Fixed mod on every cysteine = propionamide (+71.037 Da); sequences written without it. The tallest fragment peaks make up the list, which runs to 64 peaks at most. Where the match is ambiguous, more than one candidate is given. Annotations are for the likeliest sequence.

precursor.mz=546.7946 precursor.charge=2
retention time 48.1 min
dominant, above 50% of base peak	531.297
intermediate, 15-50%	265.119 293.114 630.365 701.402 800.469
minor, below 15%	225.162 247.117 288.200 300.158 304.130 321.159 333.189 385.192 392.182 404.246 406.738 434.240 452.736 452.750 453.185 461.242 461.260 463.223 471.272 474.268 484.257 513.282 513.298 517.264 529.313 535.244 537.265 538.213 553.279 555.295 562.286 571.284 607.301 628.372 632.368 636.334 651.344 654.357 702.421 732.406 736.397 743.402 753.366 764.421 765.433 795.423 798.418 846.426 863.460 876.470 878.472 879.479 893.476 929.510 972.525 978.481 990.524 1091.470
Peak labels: 265.12 a2; 293.11 b2; 300.16 EVA internal; 304.13 y2-NH3; 321.16 y2; 385.19 PLC internal; 392.18 b3; 434.24 y3; 463.22 b4; 484.26 VPLC internal; 513.28 y4-H2O; 531.30 y4; 562.29 b5; 630.37 y5; 701.40 y6; 800.47 y7; 929.51 y8
Putative peptide: YEVAVPLCK
ID confidence: firm
Close rivals: none found
Modifications: only the fixed ones; Chemical formula: C50H81N11O14S; Share of listed intensity explained: 64%; Bonds covered: 7 of 8; Observed mass: 1091.575 Da; Residues whose order the peaks leave open: C8-K9

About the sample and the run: The sample originates from Homo sapiens. Sample details: material: cerebral cortex; clinical group: chronic traumatic encephalopathy; extract: sarkosyl-insoluble fraction. The proteins had been digested by trypsin. Acquired on timsTOF Pro.